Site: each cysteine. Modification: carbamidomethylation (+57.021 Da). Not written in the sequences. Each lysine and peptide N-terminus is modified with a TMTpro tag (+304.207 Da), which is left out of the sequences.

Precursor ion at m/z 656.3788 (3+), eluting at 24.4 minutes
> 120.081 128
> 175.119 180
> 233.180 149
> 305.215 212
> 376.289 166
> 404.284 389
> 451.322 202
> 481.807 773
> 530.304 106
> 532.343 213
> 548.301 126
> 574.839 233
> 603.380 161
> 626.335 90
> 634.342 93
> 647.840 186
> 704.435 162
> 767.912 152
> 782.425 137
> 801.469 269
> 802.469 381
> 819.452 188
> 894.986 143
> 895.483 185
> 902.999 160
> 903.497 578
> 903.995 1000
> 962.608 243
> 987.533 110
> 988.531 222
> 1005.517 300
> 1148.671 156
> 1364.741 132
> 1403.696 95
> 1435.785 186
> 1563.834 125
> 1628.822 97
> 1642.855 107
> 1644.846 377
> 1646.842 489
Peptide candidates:
- VQATDADAGLNRK (confidence 0.99)
Elemental formula: C71[13C]14H145N21[15N]4O27; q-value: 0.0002; Observed mass: 1966.115 Da
Peak labels: y1 at 451.32, y6 at 962.61, y6++ at 481.81, y8 at 1148.67, y8++ at 574.84, y10 at 1364.74, y11 at 1435.79, y12 at 1563.83, y12++ at 782.43, b1 at 404.28, b2 at 532.34, b3 at 603.38, b5 at 819.45, b7 at 1005.52, a1 at 376.29, tag ion at 305.22

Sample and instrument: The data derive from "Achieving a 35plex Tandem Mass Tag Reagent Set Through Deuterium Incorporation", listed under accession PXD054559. The biological source of the sample is Homo sapiens. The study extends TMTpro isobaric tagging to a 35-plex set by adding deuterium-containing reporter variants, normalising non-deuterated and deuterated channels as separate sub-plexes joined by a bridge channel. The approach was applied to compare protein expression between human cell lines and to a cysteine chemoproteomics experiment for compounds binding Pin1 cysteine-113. Conditions of this sample: material: cells. Digestion enzyme: trypsin. For these spectra the fragmentation method was HCD.